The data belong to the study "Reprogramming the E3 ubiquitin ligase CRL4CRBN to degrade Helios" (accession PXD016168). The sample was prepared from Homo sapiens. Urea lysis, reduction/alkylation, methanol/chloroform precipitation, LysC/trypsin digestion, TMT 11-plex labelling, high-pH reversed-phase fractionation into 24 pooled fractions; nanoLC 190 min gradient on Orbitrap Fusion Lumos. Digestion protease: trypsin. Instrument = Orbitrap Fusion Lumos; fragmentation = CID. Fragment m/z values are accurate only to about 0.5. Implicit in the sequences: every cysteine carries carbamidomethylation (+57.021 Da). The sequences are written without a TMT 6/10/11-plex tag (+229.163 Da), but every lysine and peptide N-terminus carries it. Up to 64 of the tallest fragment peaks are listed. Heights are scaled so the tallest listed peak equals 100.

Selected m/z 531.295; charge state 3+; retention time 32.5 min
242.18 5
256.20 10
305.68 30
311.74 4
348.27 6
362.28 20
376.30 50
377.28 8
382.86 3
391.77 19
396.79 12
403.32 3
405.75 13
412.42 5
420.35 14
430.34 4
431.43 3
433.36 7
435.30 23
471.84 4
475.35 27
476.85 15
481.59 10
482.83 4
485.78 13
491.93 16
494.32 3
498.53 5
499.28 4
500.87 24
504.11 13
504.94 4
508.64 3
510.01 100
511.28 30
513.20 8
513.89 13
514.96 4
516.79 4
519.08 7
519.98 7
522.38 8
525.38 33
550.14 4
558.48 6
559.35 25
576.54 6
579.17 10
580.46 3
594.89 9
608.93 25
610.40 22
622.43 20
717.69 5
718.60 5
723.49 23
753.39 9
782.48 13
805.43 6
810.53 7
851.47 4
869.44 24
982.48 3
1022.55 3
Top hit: GSHVLSCM[Oxidation]VK (99%)
Mods: oxidation on M8
Molecular formula: C62[13C]8H120N16[15N]2O19S2
Calculated mass: 1590.8628 Da
Intensity explained: 59%
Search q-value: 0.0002
Peak labels:
242.18 5 n/a
256.20 10 b3++
305.68 30 b4++
311.74 4 y3++
348.27 6 n/a
362.28 20 b5++
376.30 50 y1
377.28 8 y1 13C
382.86 3 n/a
391.77 19 y4++
396.79 12 b6-H2O++
403.32 3 n/a
405.75 13 b6++
412.42 5 n/a
420.35 14 n/a
430.34 4 n/a
431.43 3 n/a
433.36 7 n/a
435.30 23 y5++
471.84 4 n/a
475.35 27 y2
476.85 15 b7-H2O++
481.59 10 n/a
482.83 4 n/a
485.78 13 b7++
491.93 16 y6++
494.32 3 n/a
498.53 5 n/a
499.28 4 n/a
500.87 24 n/a
504.11 13 n/a
504.94 4 n/a
508.64 3 n/a
510.01 100 n/a
511.28 30 b3
513.20 8 n/a
513.89 13 n/a
514.96 4 n/a
516.79 4 n/a
519.08 7 n/a
519.98 7 n/a
522.38 8 n/a
525.38 33 parent-H2O+++
550.14 4 n/a
558.48 6 n/a
559.35 25 b8++
576.54 6 n/a
579.17 10 n/a
580.46 3 n/a
594.89 9 n/a
608.93 25 b9++
610.40 22 b4
622.43 20 y3
717.69 5 n/a
718.60 5 n/a
723.49 23 b5
753.39 9 n/a
782.48 13 y4
805.43 6 n/a
810.53 7 b6
851.47 4 y5-H2O
869.44 24 y5
982.48 3 y6
1022.55 3 n/a